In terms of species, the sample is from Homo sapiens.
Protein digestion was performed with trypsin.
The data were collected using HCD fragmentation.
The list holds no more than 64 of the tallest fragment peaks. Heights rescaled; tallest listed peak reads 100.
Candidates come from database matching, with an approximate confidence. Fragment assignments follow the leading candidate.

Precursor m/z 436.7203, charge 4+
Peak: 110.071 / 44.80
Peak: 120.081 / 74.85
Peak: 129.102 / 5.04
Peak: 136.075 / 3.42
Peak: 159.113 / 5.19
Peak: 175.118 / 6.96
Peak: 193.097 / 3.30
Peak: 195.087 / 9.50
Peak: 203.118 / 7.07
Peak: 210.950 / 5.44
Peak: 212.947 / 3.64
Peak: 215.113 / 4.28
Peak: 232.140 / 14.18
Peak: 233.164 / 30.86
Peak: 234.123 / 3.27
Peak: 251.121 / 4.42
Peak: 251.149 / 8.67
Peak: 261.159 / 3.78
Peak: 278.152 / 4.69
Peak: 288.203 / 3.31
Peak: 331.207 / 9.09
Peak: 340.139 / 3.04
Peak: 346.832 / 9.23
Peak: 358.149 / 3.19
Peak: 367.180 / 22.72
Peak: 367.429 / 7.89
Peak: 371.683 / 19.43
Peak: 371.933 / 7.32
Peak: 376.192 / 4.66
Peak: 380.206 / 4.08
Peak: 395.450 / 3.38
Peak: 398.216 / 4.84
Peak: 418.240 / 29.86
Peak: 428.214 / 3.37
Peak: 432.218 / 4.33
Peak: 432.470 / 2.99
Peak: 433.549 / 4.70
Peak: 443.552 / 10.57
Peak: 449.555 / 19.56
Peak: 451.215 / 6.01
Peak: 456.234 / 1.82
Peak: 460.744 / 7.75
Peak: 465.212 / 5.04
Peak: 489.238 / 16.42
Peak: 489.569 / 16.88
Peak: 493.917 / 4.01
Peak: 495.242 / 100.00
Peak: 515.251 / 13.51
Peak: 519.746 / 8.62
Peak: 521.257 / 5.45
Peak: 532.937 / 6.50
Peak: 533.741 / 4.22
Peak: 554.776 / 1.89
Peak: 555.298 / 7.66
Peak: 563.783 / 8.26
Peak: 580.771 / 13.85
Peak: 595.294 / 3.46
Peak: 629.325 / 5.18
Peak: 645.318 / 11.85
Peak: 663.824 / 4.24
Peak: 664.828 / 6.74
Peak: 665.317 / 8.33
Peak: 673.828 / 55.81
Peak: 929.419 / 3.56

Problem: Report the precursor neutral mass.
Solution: By the relation M = (m/z − 1.00728) × 4, M is 1742.852 Da.

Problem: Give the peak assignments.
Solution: 175.12: y1, 232.14: y2, 331.21: y3, 418.24: y4, 555.30: y5, 278.15: y5²⁺, 563.78: y9²⁺, 376.19: y9³⁺, 645.32: y10²⁺, 673.83: y11²⁺, 449.56: y11³⁺, 495.24: y12³⁺, 371.68: y12⁴⁺, 532.94: y13³⁺, 261.16: b2, 398.22: b3, 456.23: b7²⁺, 595.29: b9²⁺, 663.82: b10²⁺, 215.11: y2-NH3, 554.78: y9-H2O²⁺, 664.83: y11-H2O²⁺, 665.32: y11-NH3²⁺, 380.21: b3-H2O, 521.26: b8-NH3²⁺, 233.16: a2, 432.22: p-H2O⁴⁺, 195.09: HG internal, 251.15: LH internal, 358.15: HGY internal, 110.07: imm. H, 120.08: imm. F, 136.08: imm. Y, 371.93: y12⁴⁺ M+1, 432.47: p-H2O⁴⁺ M+1

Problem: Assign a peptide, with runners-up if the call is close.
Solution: FLHGYHRFMHSVGR
Certainty: high, 99%